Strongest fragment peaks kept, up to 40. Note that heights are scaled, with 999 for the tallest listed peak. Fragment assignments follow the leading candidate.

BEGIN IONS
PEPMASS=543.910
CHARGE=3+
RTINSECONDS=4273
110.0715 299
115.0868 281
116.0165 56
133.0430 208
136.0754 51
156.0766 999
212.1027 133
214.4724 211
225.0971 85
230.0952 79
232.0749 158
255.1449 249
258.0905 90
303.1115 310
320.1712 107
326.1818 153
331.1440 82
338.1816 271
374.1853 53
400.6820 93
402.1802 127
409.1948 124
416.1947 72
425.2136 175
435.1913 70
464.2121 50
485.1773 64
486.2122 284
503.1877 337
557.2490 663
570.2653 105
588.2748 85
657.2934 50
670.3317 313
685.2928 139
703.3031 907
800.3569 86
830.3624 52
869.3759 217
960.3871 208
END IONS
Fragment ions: Imm-H (110.0715), Imm-C(cam) (133.0430), Imm-Y (136.0754), y1 (156.0766), HS internal (225.0971), PC[Carbamidomethyl]-CO internal (230.0952), AC[Carbamidomethyl] internal (232.0749), y2 (255.1449), PC[Carbamidomethyl] internal (258.0905), AC[Carbamidomethyl]A internal (303.1115), b3-H2O (320.1712), y3 (326.1818), C[Carbamidomethyl]AV internal (331.1440), b3 (338.1816), b7++ (400.6820), AC[Carbamidomethyl]AV internal (402.1802), IAC[Carbamidomethyl]A internal (416.1947), b4 (425.2136), y8++ (464.2121), y4 (486.2122), HSYD internal (503.1877), y5 (557.2490), b5-H2O (570.2653), b5 (588.2748), y6 (670.3317), b6-H2O (685.2928), b6 (703.3031), b7 (800.3569), y7 (830.3624), b8 (960.3871)
Call: SIHSYDPC[Carbamidomethyl]IAC[Carbamidomethyl]AVH, 99%
Intensity explained: 84%
Bonds covered: 11 of 13
Protein match: Quinone-reactive Ni/Fe-hydrogenase large chain (NAMH_0575, B9L8N3)
Location: 545-558
Observed mass: 1628.708 Da
Cleavage: one end was not made by the enzyme
Residues the ladder does not order: S1-H3

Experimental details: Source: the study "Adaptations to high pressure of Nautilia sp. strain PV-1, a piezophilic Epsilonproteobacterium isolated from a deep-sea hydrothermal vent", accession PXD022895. Source organism: Nautilia sp. PV-1. Sample conditions: strain: PV-1; material: cells; genome: NZ_CP026530. The protease used was trypsin. Instrument | Q Exactive HF.